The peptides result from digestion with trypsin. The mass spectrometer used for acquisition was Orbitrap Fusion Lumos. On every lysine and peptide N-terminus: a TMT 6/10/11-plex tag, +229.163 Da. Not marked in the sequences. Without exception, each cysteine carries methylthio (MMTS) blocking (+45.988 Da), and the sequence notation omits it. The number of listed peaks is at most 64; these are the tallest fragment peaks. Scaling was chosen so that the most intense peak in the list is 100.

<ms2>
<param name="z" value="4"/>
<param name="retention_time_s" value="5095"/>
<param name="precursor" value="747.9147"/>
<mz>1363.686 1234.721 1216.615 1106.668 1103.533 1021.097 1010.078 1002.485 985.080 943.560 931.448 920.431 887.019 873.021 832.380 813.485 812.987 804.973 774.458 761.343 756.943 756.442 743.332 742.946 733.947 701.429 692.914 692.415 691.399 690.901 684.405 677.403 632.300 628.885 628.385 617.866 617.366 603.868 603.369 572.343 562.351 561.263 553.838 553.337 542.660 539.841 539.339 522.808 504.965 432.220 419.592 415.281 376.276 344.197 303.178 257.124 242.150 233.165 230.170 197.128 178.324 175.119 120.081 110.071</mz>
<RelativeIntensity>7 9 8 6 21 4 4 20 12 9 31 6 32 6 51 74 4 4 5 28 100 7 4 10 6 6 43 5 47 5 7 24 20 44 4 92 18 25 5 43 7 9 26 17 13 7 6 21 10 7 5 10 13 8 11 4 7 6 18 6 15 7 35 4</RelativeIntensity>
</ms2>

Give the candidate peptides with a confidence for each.
NLDKDVLQQLFLTAVAEAEEQR (0.99)

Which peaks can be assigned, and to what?
- 120.081: imm(F)
- 175.119: y1
- 230.170: tag ion
- 242.150: int LQ
- 257.124: int QQ
- 303.178: y2
- 432.220: y3
- 522.808: b5²⁺
- 561.263: y4
- 572.343: b6²⁺
- 628.885: b7²⁺
- 632.300: y5
- 684.405: b8-NH3²⁺
- 692.914: b8²⁺
- 743.332: y6-H2O
- 756.943: b9²⁺
- 761.343: y6
- 804.973: b10-NH3²⁺
- 813.485: b10²⁺
- 832.380: y7
- 887.019: b11²⁺
- 931.448: y8
- 943.560: b12²⁺
- 985.080: b13-H2O²⁺
- 1002.485: y9
- 1021.097: b14-NH3²⁺
- 1103.533: y10
- 1216.615: y11
- 1363.686: y12

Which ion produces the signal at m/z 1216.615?
The annotation at m/z 1216.615 is y11, which stands for the last 11 residues (LTAVAEAEEQR), charge 1+.

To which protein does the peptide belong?
Zinc-regulated GTPase metalloprotein activator 1 (Zng1, Q8VEH6), residues 360 to 381.

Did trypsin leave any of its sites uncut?
Cleavage was missed after K4, for a total of 1.